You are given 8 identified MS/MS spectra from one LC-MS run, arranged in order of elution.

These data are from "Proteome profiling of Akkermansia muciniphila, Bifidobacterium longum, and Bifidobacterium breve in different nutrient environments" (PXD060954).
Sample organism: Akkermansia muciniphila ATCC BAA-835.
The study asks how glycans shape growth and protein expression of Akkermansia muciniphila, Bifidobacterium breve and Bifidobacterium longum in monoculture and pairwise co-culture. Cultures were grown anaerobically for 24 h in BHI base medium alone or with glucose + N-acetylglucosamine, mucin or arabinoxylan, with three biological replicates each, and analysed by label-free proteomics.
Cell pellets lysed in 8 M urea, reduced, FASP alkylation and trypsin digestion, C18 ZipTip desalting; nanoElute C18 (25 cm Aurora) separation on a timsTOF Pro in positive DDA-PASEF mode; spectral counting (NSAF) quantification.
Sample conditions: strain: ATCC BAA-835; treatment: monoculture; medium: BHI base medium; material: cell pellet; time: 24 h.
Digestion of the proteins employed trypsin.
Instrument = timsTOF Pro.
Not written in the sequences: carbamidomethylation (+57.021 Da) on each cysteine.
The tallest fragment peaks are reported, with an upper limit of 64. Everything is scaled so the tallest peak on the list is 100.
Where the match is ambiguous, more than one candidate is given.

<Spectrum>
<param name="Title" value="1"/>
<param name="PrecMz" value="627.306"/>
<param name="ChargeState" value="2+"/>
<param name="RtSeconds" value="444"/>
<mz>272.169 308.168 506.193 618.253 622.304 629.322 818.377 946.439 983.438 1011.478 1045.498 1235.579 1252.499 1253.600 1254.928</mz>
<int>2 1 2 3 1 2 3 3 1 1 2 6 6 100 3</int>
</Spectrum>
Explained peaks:
272.169: y2 +PR
818.377: y7
946.439: y8 +Q
1045.498: y9 +V
308.168: b3 +HAV
1253.600: p
Ranking:
1. HAVQCTVGEPR [fairly high, 90%]
Bonds covered: 4 of 10
Residues whose order the peaks leave open: H1-A2, C5-E9, P10-R11

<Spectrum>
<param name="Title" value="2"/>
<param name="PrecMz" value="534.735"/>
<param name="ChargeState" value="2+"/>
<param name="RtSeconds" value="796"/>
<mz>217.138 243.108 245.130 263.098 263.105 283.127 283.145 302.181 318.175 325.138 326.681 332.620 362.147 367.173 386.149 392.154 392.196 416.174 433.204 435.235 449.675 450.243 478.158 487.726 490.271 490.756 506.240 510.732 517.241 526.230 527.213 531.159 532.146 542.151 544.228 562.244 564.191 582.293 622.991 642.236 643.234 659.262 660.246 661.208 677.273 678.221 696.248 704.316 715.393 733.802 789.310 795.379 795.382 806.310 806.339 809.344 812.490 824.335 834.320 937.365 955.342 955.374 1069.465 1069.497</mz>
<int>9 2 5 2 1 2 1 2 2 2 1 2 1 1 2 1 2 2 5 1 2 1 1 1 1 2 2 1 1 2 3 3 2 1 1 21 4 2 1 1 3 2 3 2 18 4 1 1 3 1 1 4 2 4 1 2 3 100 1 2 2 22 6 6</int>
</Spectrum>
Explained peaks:
318.175: y3 +GNK
433.204: y4 +D
562.244: y5 +E
677.273: y6 +D
824.335: y7 +F
955.374: y8 +M
245.130: b2 +LM
392.196: b3 +F
416.174: y4-NH3
544.228: y5-H2O
659.262: y6-H2O
660.246: y6-NH3
937.365: y8-H2O
217.138: a2
Ranking:
1. LMFDEDGNK [high, 99%]
Bonds covered: 6 of 8
Residues whose order the peaks leave open: G7-K9

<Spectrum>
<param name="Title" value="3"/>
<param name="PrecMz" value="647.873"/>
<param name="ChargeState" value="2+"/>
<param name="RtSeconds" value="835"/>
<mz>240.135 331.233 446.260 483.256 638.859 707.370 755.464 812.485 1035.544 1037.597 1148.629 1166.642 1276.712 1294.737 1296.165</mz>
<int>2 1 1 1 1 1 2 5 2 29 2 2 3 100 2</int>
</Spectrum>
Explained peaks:
331.233: y3 +AIK
446.260: y4 +D
755.464: y7 +PLV
812.485: y8 +G
1037.597: y10 +PQ
1166.642: y11 +E
483.256: b4
1035.544: b10
1148.629: b11 +I
240.135: b2-H2O
638.859: p-H2O²⁺
1294.737: p
Ranking:
1. KEPQGPLVDAIK [high, 99%]
Bonds covered: 8 of 11
Residues whose order the peaks leave open: P3-Q4, P6-V8

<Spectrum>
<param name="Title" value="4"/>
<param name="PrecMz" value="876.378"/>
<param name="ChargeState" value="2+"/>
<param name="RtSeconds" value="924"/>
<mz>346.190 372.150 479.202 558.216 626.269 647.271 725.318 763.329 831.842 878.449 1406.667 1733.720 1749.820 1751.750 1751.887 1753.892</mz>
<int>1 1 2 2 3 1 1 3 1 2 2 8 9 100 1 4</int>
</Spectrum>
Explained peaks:
479.202: y4
626.269: y5 +F
763.329: y6 +H
725.318: y12²⁺
647.271: b6
372.150: b4-H2O
1751.750: p
Ranking:
1. TNSSWADNLHFSGCR [fairly high, 90%]
Bonds covered: 5 of 14
Residues whose order the peaks leave open: T1-S3, S4-A6, D7-L9, S12-R15

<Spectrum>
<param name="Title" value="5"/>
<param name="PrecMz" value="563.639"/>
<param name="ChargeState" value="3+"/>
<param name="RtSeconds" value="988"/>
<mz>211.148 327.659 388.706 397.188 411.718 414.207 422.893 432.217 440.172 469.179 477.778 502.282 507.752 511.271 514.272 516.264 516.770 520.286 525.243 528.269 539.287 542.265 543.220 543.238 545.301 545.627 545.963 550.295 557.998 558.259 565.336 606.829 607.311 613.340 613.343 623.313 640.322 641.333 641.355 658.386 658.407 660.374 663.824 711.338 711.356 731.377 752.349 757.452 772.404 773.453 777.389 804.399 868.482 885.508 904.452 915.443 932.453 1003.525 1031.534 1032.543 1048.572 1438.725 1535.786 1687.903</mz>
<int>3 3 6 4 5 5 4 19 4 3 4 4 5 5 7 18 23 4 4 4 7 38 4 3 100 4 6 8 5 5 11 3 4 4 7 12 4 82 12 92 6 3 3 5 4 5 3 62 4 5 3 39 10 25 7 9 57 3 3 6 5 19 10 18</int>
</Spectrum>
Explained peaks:
432.217: y3 +EQR
545.301: y4 +L
658.386: y5 +L
757.452: y6 +V
885.508: y7 +Q
1048.572: y8 +Y
542.265: b4
641.333: b5 +V
804.399: b6 +Y
932.453: b7 +Q
516.264: b8²⁺ +V
414.207: y3-H2O
528.269: y4-NH3
641.355: y5-NH3
868.482: y7-NH3
772.404: y12-NH3²⁺
525.243: b4-NH3
507.752: b8-NH3²⁺
514.272: a4
613.340: a5
904.452: a7
Ranking:
1. QRQEVYQVLLEQR [high, 99%]
Bonds covered: 7 of 12
Residues whose order the peaks leave open: Q1-E4, E11-R13

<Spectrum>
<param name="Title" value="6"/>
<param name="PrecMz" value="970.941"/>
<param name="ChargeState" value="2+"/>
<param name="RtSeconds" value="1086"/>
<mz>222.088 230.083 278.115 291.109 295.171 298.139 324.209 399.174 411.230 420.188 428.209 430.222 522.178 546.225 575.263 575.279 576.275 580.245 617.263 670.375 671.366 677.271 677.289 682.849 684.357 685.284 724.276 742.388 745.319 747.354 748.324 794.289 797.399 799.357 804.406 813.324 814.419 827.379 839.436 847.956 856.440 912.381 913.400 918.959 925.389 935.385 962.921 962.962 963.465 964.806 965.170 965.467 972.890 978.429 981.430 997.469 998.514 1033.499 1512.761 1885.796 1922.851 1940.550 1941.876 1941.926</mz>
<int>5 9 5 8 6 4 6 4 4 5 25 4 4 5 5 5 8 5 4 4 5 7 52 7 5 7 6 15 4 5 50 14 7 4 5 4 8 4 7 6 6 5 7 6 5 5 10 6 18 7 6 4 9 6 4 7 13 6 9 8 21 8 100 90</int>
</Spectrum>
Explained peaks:
580.245: y4
677.289: y5 +P
748.324: y6 +A
1033.499: y9 +ATL
827.379: y14²⁺
522.178: b5
617.263: b6-H2O
Ranking:
1. GETM(ox)SLCLATLAPM(ox)EER [fairly high, 90%]
Bonds covered: 6 of 16
Residues whose order the peaks leave open: G1-T3, M4-S5, L6-L8, A9-L11, M14-R17

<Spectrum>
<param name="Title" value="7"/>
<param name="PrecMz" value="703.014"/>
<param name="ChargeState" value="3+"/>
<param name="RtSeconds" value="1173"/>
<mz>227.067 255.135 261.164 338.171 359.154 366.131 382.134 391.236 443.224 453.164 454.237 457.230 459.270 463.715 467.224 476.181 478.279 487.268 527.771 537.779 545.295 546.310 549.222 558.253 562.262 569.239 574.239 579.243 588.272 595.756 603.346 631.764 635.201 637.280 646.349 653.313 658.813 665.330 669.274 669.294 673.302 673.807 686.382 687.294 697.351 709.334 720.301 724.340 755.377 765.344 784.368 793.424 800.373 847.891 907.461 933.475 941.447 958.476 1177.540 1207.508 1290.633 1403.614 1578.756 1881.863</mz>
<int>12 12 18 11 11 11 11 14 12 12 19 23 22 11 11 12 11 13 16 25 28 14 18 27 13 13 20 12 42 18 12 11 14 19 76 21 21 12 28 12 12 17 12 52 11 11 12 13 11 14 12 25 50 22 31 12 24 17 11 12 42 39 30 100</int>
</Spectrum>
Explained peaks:
545.295: y5
646.349: y6 +T
793.424: y7 +F
907.461: y8 +N
454.237: y8²⁺
562.262: y10²⁺ +SE
558.253: b5
687.294: b6 +E
800.373: b7 +L
1177.540: y11-NH3
1290.633: y12-NH3
669.294: b6-H2O
697.351: p-NH3³⁺
Ranking:
1. ESNNIELIASENFTSPSVR [fairly high, 90%]
Bonds covered: 8 of 18
Residues whose order the peaks leave open: E1-I5, I8-A9, S10-E11, S15-R19
Probable co-eluting peptide: LITSDYVSVGDFEGHPMLK, charge 3, m/z 703.35; its peaks: y3 391.236, y8 958.476, y14 1578.756, y17 1881.863

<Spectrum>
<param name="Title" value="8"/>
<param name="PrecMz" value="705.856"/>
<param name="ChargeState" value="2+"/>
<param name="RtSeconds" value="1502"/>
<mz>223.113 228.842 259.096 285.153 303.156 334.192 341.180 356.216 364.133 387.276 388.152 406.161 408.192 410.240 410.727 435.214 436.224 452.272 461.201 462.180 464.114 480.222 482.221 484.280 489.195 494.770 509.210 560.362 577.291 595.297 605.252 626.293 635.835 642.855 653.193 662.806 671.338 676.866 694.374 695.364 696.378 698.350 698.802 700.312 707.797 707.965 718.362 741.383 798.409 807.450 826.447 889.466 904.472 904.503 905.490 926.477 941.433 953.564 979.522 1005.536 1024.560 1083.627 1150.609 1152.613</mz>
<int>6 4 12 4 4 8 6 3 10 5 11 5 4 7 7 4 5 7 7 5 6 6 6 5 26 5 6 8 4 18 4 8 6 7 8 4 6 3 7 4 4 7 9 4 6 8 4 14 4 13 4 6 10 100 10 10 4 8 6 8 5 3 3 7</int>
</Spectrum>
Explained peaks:
482.221: y3 +FCR
595.297: y4 +L
694.374: y5 +V
807.450: y6 +L
904.503: y7 +P
1005.536: y8 +T
1152.613: y9 +F
259.096: b2 +EE
406.161: b3 +F
577.291: y4-H2O
494.770: y8-NH3²⁺
388.152: b3-H2O
489.195: b4-H2O
798.409: b7-H2O
Ranking:
1. EEFTPLVLFCR [high, 99%]
Bonds covered: 7 of 10
Residues whose order the peaks leave open: F9-R11